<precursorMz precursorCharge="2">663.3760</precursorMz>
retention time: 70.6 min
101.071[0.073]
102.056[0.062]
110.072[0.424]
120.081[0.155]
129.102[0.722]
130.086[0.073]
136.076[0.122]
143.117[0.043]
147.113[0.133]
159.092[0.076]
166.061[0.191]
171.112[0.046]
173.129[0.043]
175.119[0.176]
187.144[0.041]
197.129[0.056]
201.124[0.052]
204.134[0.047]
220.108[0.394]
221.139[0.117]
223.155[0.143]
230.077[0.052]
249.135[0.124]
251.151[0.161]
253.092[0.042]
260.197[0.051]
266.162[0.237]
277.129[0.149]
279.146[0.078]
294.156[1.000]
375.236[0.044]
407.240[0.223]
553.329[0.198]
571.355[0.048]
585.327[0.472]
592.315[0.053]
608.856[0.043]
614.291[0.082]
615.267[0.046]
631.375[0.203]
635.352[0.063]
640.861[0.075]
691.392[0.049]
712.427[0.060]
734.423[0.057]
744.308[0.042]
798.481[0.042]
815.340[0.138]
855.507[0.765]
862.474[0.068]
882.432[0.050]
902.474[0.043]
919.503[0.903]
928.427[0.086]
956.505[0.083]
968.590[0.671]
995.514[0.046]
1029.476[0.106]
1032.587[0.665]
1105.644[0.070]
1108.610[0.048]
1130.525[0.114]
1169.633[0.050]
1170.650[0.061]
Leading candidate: [Carbamidomethyl]-VHIGQVIM[Oxidation]SIR, probability 80%
Precursor neutral mass: 1324.737 Da
Marked peaks: y1 (175.119) | y3 (375.236) | y5 (635.352) | y6 (734.423) | y7 (862.474) | y8 (919.503) | y9 (1032.587) | y10 (1169.633) | y10^2+ (585.327) | b2 (294.156) | b3 (407.240) | b5 (592.315) | b6 (691.392) | y5-CH4SO (571.355) | y7-CH4SO (798.481) | y8-CH4SO (855.507) | y8-NH3 (902.474) | y9-CH4SO (968.590) | y10-CH4SO (1105.644) | y10-CH4SO^2+ (553.329) | a1 (129.102) | a2 (266.162) | p-CH4SO^2+ (631.375) | int IG-CO (143.117) | int IG (171.112) | int SI-CO (173.129) | int SI (201.124) | int HI-CO (223.155) | int HI (251.151) | imm Q (101.071) | imm H (110.072)

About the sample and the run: Sample: Homo sapiens. Protease: trypsin. Fragmentation was carried out by HCD, with Q Exactive HF as the instrument.